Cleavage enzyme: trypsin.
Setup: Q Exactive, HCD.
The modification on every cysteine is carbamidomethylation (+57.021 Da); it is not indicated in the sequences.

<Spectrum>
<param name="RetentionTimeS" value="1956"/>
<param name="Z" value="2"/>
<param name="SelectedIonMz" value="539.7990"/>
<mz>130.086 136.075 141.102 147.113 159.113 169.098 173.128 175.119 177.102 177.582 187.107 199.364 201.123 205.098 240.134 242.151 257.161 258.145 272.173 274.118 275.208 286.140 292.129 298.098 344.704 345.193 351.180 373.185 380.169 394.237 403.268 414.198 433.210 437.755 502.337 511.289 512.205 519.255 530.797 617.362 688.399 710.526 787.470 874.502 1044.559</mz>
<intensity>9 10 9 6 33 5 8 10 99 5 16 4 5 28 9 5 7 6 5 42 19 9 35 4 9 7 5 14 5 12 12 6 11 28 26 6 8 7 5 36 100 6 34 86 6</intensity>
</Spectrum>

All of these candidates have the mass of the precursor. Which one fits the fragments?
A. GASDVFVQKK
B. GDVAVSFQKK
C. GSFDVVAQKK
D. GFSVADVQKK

Option D. Matched b and y ions per candidate: 5 for A, 4 for B, 7 for C and 14 for D.

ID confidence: almost certain, 99%
Marked peaks:
130.086 y1-NH3
147.113 y1
159.113 internal SV-CO
169.098 internal SV-H2O
177.102 a2
187.107 internal SV
205.098 b2
240.134 internal SVA-H2O
257.161 internal QK
258.145 internal SVA
274.118 b3-H2O
275.208 y2
286.140 internal VAD
292.129 b3
344.704 y6²⁺
373.185 b4-H2O
394.237 y7²⁺
403.268 y3
414.198 internal ADVQ
437.755 y8²⁺
502.337 y4
511.289 y9²⁺
530.797 parent-H2O²⁺
617.362 y5
688.399 y6
787.470 y7
874.502 y8